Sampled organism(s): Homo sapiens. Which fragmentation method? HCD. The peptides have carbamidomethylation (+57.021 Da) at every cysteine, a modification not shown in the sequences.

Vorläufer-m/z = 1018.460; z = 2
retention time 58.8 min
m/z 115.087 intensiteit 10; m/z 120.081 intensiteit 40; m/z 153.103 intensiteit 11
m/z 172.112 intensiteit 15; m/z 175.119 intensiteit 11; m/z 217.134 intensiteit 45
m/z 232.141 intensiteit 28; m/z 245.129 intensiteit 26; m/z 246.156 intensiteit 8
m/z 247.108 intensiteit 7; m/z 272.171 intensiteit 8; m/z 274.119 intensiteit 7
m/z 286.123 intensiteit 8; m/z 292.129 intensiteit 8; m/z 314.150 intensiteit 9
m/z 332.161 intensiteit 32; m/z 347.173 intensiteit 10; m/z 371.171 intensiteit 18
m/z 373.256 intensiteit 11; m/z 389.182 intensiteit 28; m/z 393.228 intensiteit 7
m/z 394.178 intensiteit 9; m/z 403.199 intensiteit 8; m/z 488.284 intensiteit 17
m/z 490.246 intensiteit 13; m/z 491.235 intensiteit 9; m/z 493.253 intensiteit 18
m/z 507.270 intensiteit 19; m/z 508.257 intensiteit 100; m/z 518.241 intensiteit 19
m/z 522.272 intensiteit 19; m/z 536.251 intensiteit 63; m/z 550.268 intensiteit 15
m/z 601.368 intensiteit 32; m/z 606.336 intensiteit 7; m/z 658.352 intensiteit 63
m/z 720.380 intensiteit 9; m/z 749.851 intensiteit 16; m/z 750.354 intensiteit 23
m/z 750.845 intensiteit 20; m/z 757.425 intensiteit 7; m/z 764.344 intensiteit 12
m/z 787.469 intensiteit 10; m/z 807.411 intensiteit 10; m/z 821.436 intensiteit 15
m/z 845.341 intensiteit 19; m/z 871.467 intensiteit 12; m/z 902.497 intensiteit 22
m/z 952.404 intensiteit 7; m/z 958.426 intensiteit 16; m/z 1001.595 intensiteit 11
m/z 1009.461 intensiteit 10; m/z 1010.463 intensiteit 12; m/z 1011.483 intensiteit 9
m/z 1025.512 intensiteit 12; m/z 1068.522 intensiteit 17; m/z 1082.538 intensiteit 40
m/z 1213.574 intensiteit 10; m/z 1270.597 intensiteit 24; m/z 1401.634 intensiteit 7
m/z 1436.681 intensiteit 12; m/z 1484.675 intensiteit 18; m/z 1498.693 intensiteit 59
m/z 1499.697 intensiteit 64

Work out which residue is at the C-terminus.
Arginine, i.e. R.

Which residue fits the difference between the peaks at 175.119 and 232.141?
The residue mass of glycine (G) is 57.021, which matches the gap of 57.022.

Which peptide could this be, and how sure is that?
PFSGFPMGM[+15.9949]GGFTNVNFGR
Match confidence: 90%
Also possible: PFSGFPM[+15.9949]GMGGFTNVNFGR (10%)
Localization is not certain.

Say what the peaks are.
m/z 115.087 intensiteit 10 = ?; m/z 120.081 intensiteit 40 = imm(F); m/z 153.103 intensiteit 11 = ?
m/z 172.112 intensiteit 15 = ?; m/z 175.119 intensiteit 11 = y1+; m/z 217.134 intensiteit 45 = a2+
m/z 232.141 intensiteit 28 = y2+; m/z 245.129 intensiteit 26 = b2+; m/z 246.156 intensiteit 8 = ?
m/z 247.108 intensiteit 7 = ?; m/z 272.171 intensiteit 8 = ?; m/z 274.119 intensiteit 7 = internal-FSG-H2O
m/z 286.123 intensiteit 8 = internal-PMG; m/z 292.129 intensiteit 8 = internal-FSG; m/z 314.150 intensiteit 9 = b3-H2O+
m/z 332.161 intensiteit 32 = b3+; m/z 347.173 intensiteit 10 = ?; m/z 371.171 intensiteit 18 = b4-H2O+
m/z 373.256 intensiteit 11 = ?; m/z 389.182 intensiteit 28 = b4+; m/z 393.228 intensiteit 7 = ?
m/z 394.178 intensiteit 9 = ?; m/z 403.199 intensiteit 8 = ?; m/z 488.284 intensiteit 17 = ?
m/z 490.246 intensiteit 13 = ?; m/z 491.235 intensiteit 9 = ?; m/z 493.253 intensiteit 18 = y4+
m/z 507.270 intensiteit 19 = ?; m/z 508.257 intensiteit 100 = a5+; m/z 518.241 intensiteit 19 = b5-H2O+
m/z 522.272 intensiteit 19 = ?; m/z 536.251 intensiteit 63 = b5+; m/z 550.268 intensiteit 15 = ?
m/z 601.368 intensiteit 32 = ?; m/z 606.336 intensiteit 7 = ?; m/z 658.352 intensiteit 63 = ?
m/z 720.380 intensiteit 9 = ?; m/z 749.851 intensiteit 16 = ?; m/z 750.354 intensiteit 23 = ?
m/z 750.845 intensiteit 20 = y14++; m/z 757.425 intensiteit 7 = ?; m/z 764.344 intensiteit 12 = b7+
m/z 787.469 intensiteit 10 = ?; m/z 807.411 intensiteit 10 = y7+; m/z 821.436 intensiteit 15 = ?
m/z 845.341 intensiteit 19 = ?; m/z 871.467 intensiteit 12 = ?; m/z 902.497 intensiteit 22 = ?
m/z 952.404 intensiteit 7 = ?; m/z 958.426 intensiteit 16 = ?; m/z 1001.595 intensiteit 11 = ?
m/z 1009.461 intensiteit 10 = precursor-H2O++; m/z 1010.463 intensiteit 12 = ?; m/z 1011.483 intensiteit 9 = ?
m/z 1025.512 intensiteit 12 = ?; m/z 1068.522 intensiteit 17 = y10+; m/z 1082.538 intensiteit 40 = ?
m/z 1213.574 intensiteit 10 = ?; m/z 1270.597 intensiteit 24 = ?; m/z 1401.634 intensiteit 7 = ?
m/z 1436.681 intensiteit 12 = y14-CH4SO+; m/z 1484.675 intensiteit 18 = ?; m/z 1498.693 intensiteit 59 = ?
m/z 1499.697 intensiteit 64 = ?

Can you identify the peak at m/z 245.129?
At m/z 245.129: b2+, corresponding to the first 2 residues (PF), charge 1+.